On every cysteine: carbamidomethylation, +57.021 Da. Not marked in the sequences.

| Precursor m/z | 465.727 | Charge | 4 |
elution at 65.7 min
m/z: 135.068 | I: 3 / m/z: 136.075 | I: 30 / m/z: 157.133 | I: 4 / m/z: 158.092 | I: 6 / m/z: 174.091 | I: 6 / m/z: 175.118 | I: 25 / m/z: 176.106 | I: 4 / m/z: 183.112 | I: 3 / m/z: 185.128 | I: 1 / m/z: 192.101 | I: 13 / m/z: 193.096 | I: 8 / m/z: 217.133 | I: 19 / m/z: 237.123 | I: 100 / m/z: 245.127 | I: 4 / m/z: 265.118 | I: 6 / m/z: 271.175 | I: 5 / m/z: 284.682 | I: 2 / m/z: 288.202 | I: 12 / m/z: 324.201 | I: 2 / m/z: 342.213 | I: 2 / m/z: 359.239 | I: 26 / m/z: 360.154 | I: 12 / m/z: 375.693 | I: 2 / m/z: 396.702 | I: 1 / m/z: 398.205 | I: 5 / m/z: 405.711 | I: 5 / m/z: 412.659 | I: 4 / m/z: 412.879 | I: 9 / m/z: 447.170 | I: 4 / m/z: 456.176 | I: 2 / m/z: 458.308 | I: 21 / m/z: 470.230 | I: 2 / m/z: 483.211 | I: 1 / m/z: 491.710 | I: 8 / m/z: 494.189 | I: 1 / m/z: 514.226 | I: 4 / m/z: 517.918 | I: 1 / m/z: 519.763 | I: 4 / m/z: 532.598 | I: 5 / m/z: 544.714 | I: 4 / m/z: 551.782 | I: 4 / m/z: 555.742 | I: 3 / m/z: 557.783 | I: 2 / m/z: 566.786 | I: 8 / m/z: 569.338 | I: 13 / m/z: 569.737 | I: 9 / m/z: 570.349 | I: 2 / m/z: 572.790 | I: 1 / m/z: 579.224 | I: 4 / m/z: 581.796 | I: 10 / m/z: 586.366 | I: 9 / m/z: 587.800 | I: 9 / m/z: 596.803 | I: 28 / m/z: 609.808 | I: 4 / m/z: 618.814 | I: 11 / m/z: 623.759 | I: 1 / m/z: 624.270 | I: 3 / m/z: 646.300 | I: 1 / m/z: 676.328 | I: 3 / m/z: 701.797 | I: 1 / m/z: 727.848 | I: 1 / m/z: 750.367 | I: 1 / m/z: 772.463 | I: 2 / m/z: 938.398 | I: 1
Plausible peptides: {"TYPFDPTVESVQVALR and a calcium ion in place of two protons (+37.947 Da), position not fixed by the fragments": 0.90}
Organism: Phaeodactylum tricornutum
Observed mass: 1858.879 Da
Fragment matches:
mz,ion
136.075,immonium Y
157.133,int AL-CO
158.092,y1-NH3
175.118,y1
185.128,int AL
217.133,int PF-CO
237.123,a2
245.127,int PF
265.118,b2
271.175,y2-NH3
288.202,y2
342.213,y3-NH3
359.239,y3
360.154,int PFD
458.308,y4
470.230,y8^2
519.763,y9^2
569.338,y5-NH3
586.366,y5
609.808,y11-H2O^2
618.814,y11^2
624.270,b5
676.328,y12^2
772.463,y7

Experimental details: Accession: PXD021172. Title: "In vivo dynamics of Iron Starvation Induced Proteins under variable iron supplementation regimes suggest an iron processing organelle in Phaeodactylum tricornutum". The specimen is from Phaeodactylum tricornutum. The study follows the in vivo localisation of fluorescently tagged iron starvation induced proteins in the diatom Phaeodactylum tricornutum under different iron sources and iron status. A global proteomic analysis compared iron-deficient cells with iron-deficient cells exposed to the siderophore-analogue gallium-desferrichrome (Ga(III)-DFCH) to identify cellular responses to siderophores. Sample conditions: material: cells. Cleavage enzyme: trypsin. For these measurements the instrument was Q Exactive Plus.